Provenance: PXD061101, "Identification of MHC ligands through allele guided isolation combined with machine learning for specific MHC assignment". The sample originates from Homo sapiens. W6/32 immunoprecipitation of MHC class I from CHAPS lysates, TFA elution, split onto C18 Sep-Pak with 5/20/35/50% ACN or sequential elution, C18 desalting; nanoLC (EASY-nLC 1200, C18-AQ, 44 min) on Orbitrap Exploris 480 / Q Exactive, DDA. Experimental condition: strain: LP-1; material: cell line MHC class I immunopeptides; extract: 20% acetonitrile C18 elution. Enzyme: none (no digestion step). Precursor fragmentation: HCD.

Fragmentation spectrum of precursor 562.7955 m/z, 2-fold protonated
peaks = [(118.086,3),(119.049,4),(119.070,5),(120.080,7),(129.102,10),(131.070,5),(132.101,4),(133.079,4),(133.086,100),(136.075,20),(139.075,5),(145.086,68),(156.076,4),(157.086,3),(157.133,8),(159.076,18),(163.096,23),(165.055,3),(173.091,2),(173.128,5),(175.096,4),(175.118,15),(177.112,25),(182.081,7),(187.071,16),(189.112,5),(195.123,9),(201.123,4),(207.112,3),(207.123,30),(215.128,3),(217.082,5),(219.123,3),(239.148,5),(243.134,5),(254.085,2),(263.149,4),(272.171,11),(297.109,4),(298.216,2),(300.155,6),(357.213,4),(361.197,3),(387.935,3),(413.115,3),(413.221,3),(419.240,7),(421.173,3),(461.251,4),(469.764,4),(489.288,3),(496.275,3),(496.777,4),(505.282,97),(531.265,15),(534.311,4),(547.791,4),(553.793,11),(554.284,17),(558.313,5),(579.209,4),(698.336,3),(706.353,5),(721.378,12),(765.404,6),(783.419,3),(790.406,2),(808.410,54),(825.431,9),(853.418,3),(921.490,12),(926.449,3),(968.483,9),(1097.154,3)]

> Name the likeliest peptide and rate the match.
{"DAISYRFPR": 0.99}

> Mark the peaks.
120.080: immonium F | 136.075: immonium Y | 159.076: a2 | 173.128: internal IS-28 | 175.118: y1 | 187.071: b2 | 201.123: internal IS | 272.171: y2 | 300.155: b3 | 361.197: y5-17(2+) | 413.221: y6(2+) | 419.240: y3 | 461.251: y7-17(2+) | 469.764: y7(2+) | 496.275: y8-18(2+) | 496.777: y8-18(2+) isotope | 505.282: y8(2+) | 553.793: precursor-18(2+) | 554.284: precursor-17(2+) | 558.313: y4-17 | 706.353: b6 | 721.378: y5-17 | 808.410: y6-17 | 825.431: y6 | 853.418: b7 | 921.490: y7-17

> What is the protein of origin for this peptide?
Contactin-associated protein 1 (CNTNAP1, P78357), residues 181 to 189.

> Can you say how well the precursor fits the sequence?
Theoretical m/z 562.7960; mass error -0.9 ppm.

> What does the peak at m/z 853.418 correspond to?
m/z 853.418 = b7; the first 7 residues (DAISYRF), charge 1+.

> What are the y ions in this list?
y1, y2, y3, y6, y7 and y8.